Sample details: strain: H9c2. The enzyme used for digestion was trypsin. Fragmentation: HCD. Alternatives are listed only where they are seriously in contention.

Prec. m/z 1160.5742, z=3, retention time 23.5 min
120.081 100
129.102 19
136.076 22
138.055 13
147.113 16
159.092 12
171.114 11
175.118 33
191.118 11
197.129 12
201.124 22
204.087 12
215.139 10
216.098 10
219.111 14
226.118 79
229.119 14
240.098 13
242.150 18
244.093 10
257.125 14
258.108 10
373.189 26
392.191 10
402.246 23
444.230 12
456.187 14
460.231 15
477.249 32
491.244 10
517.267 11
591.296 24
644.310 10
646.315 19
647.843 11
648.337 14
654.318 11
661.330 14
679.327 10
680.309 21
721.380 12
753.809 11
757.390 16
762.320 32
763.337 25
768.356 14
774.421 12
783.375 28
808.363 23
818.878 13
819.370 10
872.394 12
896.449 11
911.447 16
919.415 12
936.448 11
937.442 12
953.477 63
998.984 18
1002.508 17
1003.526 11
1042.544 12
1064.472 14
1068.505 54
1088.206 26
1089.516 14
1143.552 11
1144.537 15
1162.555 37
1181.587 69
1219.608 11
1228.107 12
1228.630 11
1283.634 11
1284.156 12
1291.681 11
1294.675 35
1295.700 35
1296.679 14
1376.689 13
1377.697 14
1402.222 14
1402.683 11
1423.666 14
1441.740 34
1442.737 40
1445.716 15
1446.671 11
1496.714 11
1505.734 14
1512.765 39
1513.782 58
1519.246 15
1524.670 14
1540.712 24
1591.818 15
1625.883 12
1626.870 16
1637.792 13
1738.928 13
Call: FAPQFSGYQQQDSQELLAFILDGLHEDLNR [low]; or FAPQFSGYQQQDSQELLAFLLDGLHEDLNR [low]
The I/L forms fit the peaks equally well.
Fragment annotation under the best match:
120.081,immonium F
136.076,immonium Y
175.118,y1
191.118,a2
219.111,b2
373.189,internal PQF
392.191,y6++
402.246,y3
444.230,b4
477.249,y8++
517.267,y4
591.296,b5
646.315,y5
647.843,y11++
721.380,y12++
783.375,y6
896.449,y7
936.448,y8-NH3
953.477,y8
1068.505,y9
1181.587,y10
1294.675,y11
1441.740,y12
1442.737,y12 isotope
1512.765,y13
1625.883,y14
1738.928,y15